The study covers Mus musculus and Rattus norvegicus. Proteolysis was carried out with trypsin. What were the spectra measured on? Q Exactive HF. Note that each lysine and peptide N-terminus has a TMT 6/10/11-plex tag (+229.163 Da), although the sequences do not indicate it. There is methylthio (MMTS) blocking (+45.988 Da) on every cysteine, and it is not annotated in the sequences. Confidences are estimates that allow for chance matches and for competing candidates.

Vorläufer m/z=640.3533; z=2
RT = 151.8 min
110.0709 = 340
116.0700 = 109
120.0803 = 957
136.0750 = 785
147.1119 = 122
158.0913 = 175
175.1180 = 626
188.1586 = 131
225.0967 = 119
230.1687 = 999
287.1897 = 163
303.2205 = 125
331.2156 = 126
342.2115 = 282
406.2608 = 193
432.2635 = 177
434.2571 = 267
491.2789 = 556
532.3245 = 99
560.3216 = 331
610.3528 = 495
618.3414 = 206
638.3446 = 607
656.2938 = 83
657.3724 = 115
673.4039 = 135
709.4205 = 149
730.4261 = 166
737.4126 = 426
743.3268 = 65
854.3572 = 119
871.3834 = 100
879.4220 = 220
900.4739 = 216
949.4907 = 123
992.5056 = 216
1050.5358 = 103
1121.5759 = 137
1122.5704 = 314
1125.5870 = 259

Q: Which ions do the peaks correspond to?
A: 158.09 = y1-17, 175.12 = y1, 230.17 = tag ion, 303.22 = a1, 331.22 = b1, 432.26 = b2, 532.32 = a3, 560.32 = b3, 673.40 = b4, 730.43 = b5, 879.42 = b6, 949.49 = y8, 992.51 = b7

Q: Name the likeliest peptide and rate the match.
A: TTQIGCLLR
Confidence: 99%

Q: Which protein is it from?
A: AP-2 complex subunit alpha-2 (Ap2a2, P17427, Mus musculus), residues 897 to 905; it is shared, with other genes numbering 1.

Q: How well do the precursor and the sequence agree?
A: Calculated m/z 640.3568 implies an error of -5.5 ppm.

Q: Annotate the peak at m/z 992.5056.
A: The identity of the m/z 992.5056 peak is b7: the first 7 residues (TTQIGCL), charge 1+.

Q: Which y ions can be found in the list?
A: y1 and y8.